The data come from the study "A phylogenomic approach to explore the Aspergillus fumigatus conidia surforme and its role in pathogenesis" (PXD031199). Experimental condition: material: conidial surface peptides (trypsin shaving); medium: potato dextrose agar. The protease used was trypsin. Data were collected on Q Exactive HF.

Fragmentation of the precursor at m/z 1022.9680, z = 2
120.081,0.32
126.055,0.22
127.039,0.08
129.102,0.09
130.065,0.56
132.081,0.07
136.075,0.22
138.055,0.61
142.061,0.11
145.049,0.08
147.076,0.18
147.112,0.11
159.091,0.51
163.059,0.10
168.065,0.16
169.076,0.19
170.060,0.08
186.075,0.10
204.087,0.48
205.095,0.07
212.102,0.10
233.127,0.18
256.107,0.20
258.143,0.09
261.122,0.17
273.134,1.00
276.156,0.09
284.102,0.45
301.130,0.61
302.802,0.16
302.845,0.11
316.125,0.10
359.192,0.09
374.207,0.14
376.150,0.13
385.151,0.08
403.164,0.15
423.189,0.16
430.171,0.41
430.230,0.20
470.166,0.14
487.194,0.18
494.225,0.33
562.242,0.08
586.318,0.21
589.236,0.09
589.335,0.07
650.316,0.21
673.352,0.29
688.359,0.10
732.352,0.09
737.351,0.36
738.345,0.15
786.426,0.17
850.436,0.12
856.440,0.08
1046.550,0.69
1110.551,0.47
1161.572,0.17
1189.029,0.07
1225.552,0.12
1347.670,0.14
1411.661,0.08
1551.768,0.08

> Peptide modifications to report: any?
Yes, this peptide has oxidation on M16.

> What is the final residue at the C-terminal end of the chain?
The residue is lysine (K).

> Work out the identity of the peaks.
120.081 -> F immonium, 129.102 -> y1-H2O+, 136.075 -> Y immonium, 147.112 -> y1+, 159.091 -> W immonium, 233.127 -> int PY-CO, 258.143 -> y2-H2O+, 261.122 -> int PY, 273.134 -> a2+, 276.156 -> y2+, 284.102 -> b2-NH3+, 301.130 -> b2+, 359.192 -> y3-CH4SO+, 374.207 -> int PYL, 376.150 -> int DPY, 423.189 -> y3+, 430.171 -> b3+, 430.230 -> y4-CH4SO+, 470.166 -> b4-NH3+, 487.194 -> b4+, 494.225 -> y4+, 586.318 -> y6-CH4SO+, 650.316 -> y6+, 673.352 -> y7-CH4SO+, 737.351 -> y7+, 850.436 -> y8+, 1046.550 -> y10-CH4SO+, 1110.551 -> y10+, 1161.572 -> y11-CH4SO+, 1347.670 -> y13-CH4SO+, 1411.661 -> y13+, 1551.768 -> y15-CH4SO+

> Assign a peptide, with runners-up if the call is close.
NWEGFSVDPYLSGVAM[Oxidation]EK
Certainty: 99%

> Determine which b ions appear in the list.
b2, b3 and b4.

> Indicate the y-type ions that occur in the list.
y1, y2, y3, y4, y6, y7, y8, y10 and y13.

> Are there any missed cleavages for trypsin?
None were missed.

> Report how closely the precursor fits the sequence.
The calculated m/z is 1022.9697, so the error is -1.6 ppm.